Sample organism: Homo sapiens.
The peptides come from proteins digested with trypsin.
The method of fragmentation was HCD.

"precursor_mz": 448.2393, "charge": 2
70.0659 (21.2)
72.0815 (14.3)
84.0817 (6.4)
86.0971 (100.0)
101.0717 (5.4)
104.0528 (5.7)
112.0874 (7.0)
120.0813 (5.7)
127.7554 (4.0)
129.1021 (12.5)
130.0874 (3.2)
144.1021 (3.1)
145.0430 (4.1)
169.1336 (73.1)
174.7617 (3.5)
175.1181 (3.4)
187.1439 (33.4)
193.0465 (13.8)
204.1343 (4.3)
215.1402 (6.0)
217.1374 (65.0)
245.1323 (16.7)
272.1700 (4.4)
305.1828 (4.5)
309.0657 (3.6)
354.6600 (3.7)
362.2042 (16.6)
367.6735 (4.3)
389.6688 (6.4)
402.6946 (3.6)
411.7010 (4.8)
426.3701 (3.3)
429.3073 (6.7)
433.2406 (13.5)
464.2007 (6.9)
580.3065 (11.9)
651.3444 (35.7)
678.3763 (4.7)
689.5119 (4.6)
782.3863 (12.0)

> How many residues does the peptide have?
9 residues long.

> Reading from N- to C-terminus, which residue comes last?
K = lysine.

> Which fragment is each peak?
204.1343 y2+ +GK, 305.1828 y3+ +T, 362.2042 y4+ +G, 433.2406 y5+ +A, 580.3065 y6+ +F, 651.3444 y7+ +A, 782.3863 y8+ +M, 245.1323 b2+ +IM, 129.1021 y1-H2O+, 130.0874 y1-NH3+, 217.1374 a2+, 84.0817 immonium K-NH3, 86.0971 immonium L/I, 104.0528 immonium M, 120.0813 immonium F

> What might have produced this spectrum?
  IMAFAGTGK - 99%

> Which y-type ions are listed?
y2, y3, y4, y5, y6, y7 and y8.

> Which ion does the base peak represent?
m/z 86.0971: immonium L/I, the immonium ion of leucine or isoleucine.

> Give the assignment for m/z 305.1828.
Peak at m/z 305.1828, assigned y3+: the last 3 residues (TGK), charge 1+.